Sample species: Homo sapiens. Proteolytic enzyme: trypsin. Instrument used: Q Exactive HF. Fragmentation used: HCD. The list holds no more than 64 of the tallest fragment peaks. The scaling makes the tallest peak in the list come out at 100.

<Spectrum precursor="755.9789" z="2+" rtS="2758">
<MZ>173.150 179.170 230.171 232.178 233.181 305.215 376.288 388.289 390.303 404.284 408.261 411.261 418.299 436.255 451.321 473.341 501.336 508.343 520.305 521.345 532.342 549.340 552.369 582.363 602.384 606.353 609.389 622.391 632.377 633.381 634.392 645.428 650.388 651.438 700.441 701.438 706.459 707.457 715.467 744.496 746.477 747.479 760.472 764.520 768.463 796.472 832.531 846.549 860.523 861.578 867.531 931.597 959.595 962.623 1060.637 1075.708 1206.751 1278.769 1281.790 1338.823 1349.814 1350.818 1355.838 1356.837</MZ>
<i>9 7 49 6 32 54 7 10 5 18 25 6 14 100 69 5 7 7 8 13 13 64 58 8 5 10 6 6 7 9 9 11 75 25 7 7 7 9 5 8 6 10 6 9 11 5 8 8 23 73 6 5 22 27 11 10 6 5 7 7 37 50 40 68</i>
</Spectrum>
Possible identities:
1. [TMTpro]-MITPLVTK[TMTpro] (very strong)
Elemental formula: C57[13C]14H125N11[15N]4O17S; Source protein: Guanidinoacetate N-methyltransferase (GAMT, Q14353); Position in protein: 228-235; Measured neutral mass: 1509.943 Da; Termini: one end was not made by the enzyme
Peak assignments: 451.321 -> y1 +K[TMTpro], 552.369 -> y2 +T, 651.438 -> y3 +V, 764.520 -> y4 +L, 861.578 -> y5 +P, 962.623 -> y6 +T, 1075.708 -> y7 +I, 436.255 -> b1 +[TMTpro]-M, 549.340 -> b2 +I, 650.388 -> b3 +T, 860.523 -> b5 +PL, 959.595 -> b6 +V, 1060.637 -> b7 +T, 632.377 -> b3-H2O, 408.261 -> a1, 521.345 -> a2, 622.391 -> a3, 832.531 -> a5, 931.597 -> a6, 411.261 -> internal TPLV, 305.215 -> tag ion